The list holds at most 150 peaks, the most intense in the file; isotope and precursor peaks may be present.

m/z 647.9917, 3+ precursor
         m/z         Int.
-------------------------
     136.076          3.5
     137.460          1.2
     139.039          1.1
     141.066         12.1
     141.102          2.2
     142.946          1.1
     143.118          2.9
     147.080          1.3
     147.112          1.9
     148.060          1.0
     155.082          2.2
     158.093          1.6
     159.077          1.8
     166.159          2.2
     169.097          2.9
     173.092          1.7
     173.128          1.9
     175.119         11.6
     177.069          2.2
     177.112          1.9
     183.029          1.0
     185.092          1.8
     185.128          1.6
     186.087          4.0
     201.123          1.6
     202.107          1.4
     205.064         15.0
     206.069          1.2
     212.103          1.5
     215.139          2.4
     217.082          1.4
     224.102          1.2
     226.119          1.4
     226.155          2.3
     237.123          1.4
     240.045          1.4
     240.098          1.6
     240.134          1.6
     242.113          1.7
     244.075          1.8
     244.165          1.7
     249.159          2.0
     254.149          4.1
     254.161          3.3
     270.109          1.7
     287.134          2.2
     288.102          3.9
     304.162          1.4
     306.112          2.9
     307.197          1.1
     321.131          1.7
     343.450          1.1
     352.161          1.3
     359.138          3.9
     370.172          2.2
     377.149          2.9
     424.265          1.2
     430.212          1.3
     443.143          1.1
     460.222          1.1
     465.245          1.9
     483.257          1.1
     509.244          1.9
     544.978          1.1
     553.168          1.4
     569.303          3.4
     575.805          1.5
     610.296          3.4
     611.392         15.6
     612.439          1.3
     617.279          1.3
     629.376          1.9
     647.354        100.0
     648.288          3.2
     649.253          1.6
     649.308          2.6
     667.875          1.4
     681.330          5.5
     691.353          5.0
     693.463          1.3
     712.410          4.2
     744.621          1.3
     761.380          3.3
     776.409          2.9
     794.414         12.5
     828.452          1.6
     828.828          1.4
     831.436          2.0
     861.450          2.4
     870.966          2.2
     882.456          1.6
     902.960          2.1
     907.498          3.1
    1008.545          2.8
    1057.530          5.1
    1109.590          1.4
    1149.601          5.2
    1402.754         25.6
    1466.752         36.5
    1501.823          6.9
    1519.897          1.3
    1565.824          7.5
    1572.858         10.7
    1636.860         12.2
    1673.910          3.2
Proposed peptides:
1. M[+15.9949]GTAVPRPPQDM[+15.9949]GQLGVR	0.90
PTMs: oxidation on M1 and oxidation on M12; Calculated mass: 1940.9561 Da; Mass error: -1.4 ppm; Intensity explained: 39%; Source protein: Splicing factor 3B subunit 2 (Sf3b2, Q3UJB0); Location: 182-199; Species: Mus musculus
Ions assigned: 175.119 y(1)+, 629.376 y(6)+, 776.409 y(7)+, 1466.752 y(13)+, 1565.824 y(14)+, 1636.860 y(15)+, 205.064 b(2)+, 306.112 b(3)+, 377.149 b(4)+, 158.093 y(1)-NH3+, 712.410 y(7)-CH4SO+, 1149.601 y(11)-CH4SO+, 1402.754 y(13)-CH4SO+, 1501.823 y(14)-CH4SO+, 1572.858 y(15)-CH4SO+, 1673.910 y(16)-CH4SO+, 141.066 b(2)-CH4SO+, 242.113 b(3)-CH4SO+, 288.102 b(3)-H2O+, 359.138 b(4)-H2O+, 177.069 a(2)+, 424.265 int AVPR, 691.353 int PRPPQD, 206.069 b(2)+ isotope

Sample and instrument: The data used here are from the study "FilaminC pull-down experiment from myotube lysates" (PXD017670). The study's record names Homo sapiens and Mus musculus. Pull-down study testing whether FILIP1 and other myotube proteins bind differently to two filamin C (FLNc) fragments. His-tagged FLNc domains 1-3 and domains 18-21 on Ni-NTA beads were used as bait in lysates of differentiated mouse C2 myotubes, with empty beads as control; one gel band per lane was analysed. Experimental condition: strain: C2 myotubes; material: myotube lysate pull-down eluate (gel band). Protein digestion was performed with trypsin. The mass spectrometer was Q Exactive. Where isotope peaks gave a fragment's charge, it was converted to its singly charged m/z.